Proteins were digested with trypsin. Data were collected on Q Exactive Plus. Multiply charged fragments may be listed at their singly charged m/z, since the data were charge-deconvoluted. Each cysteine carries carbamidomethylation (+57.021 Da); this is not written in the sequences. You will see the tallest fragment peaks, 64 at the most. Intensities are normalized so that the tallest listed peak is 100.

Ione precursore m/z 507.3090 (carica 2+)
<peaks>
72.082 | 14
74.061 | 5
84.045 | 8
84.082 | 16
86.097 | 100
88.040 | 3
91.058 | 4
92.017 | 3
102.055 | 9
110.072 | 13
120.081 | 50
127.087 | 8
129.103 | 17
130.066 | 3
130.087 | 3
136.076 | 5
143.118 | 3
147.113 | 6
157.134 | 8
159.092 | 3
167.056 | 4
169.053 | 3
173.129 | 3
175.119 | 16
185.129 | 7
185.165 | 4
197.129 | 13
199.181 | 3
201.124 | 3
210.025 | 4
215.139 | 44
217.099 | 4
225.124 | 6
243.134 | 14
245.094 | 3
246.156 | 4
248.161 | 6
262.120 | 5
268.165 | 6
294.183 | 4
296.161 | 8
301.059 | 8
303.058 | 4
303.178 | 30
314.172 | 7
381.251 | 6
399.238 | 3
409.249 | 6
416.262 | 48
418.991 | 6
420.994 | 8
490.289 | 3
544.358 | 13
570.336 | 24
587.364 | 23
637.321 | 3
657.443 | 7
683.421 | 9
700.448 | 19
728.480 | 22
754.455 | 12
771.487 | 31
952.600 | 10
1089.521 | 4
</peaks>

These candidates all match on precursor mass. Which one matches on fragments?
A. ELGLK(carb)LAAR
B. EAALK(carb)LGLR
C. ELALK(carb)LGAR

Option C. Number of matched b and y ions: 4 for A, 1 for B and 10 for C.

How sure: probable, 90%
Fragment matches: immonium L/I = 86.10, y4 = 416.26, a2 = 215.14, y7 = 771.49, y3 = 303.18, y5-NH3 = 570.34, y5 = 587.36, y6 = 700.45, y1 = 175.12, b2 = 243.13, y7-NH3 = 754.46, y6-NH3 = 683.42, a1 = 102.06, LA-CO internal = 157.13, immonium E-H2O = 84.05, b3-H2O = 296.16, LA internal = 185.13, b3 = 314.17, b2-H2O = 225.12, b4-H2O = 409.25, y5(2+) = 294.18, y2 = 246.16, y4-NH3 = 399.24